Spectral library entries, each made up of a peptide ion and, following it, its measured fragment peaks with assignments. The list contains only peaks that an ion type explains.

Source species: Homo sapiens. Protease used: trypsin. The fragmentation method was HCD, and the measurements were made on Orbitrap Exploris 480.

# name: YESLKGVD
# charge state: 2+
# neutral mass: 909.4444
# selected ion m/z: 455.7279
Mass, height, Annotation
129.10, 447, internal-GV-CO
134.04, 55, y1
136.08, 999, imm Y
157.10, 15, internal-GV
173.13, 18, internal-SL-CO
201.12, 24, internal-SL
217.08, 17, internal-ES
242.18, 30, internal-LK
265.12, 299, a2
285.19, 26, internal-KGV
293.11, 67, b2
329.22, 23, internal-SLK
386.24, 66, internal-SLKG
418.23, 143, y4
531.31, 19, y5
618.34, 105, y6
729.38, 33, y7-H2O
747.38, 41, y7
How sure: confident, 99%

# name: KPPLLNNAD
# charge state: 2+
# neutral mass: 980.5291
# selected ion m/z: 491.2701
Mass, height, Annotation
134.04, 788, y1
205.08, 344, y2
226.15, 402, b2
308.20, 221, internal-PPL
421.28, 333, internal-PPLL
436.29, 684, b4
549.37, 445, b5
646.39, 385, b6-NH3
649.37, 237, internal-PPLLNN
663.42, 665, b6
760.43, 517, b7-NH3
777.46, 999, b7
How sure: confident, 99%